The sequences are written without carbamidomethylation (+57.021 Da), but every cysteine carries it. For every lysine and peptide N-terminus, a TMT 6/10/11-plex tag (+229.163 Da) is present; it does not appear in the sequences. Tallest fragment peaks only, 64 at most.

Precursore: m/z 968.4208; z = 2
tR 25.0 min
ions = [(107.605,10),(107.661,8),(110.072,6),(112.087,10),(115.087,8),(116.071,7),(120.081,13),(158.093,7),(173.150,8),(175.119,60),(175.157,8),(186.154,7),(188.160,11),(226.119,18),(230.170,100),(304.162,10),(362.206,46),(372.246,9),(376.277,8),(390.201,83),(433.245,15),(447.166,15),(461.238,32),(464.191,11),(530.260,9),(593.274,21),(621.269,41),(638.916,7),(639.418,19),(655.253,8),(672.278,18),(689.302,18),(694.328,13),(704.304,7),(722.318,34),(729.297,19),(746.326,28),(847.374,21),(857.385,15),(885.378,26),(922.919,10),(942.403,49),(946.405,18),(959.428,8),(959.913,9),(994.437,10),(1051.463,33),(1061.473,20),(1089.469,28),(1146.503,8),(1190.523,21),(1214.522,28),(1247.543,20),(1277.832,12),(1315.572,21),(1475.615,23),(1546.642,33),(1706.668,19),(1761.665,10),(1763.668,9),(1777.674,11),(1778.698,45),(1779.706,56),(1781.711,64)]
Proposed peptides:
  CACTYGFTGPQCER: secure, 99%
Modified residues: only the fixed ones
Calculated monoisotopic mass: 1934.8276 Da
Explained intensity: 70%
Protein: Fibrillin-1 (FBN1, P35555)
Residues: 166-179
Species: Homo sapiens
Precursor neutral mass: 1934.827 Da
Stretches of unproven order: P10-Q11
Assigned peaks:
175.12	y1 +R
304.16	y2 +E
464.19	y3 +C
689.30	y5 +PQ
746.33	y6 +G
847.37	y7 +T
994.44	y8 +F
1051.46	y9 +G
1214.52	y10 +Y
1315.57	y11 +T
1475.62	y12 +C
1546.64	y13 +A
390.20	b1 +C
461.24	b2 +A
621.27	b3 +C
722.32	b4 +T
885.38	b5 +Y
942.40	b6 +G
1089.47	b7 +F
1190.52	b8 +T
1247.54	b9 +G
158.09	y1-NH3
447.17	y3-NH3
672.28	y5-NH3
729.30	y6-NH3
704.30	b4-H2O
362.21	a1
433.25	a2
593.27	a3
857.39	a5
1061.47	a7
959.91	precursor-NH3++
226.12	int. PQ
112.09	Imm-R-NH3
120.08	Imm-F
230.17	intact tag

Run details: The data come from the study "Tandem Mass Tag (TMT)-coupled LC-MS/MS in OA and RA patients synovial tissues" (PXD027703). Sample: Homo sapiens. The sample: run type: fraction series; material: synovial tissue; mixed groups: rheumatoid arthritis pools and osteoarthritis pools; extract: high pH reversed-phase peptide fraction. Protease: trypsin. How were the spectra acquired? On Q Exactive, using HCD.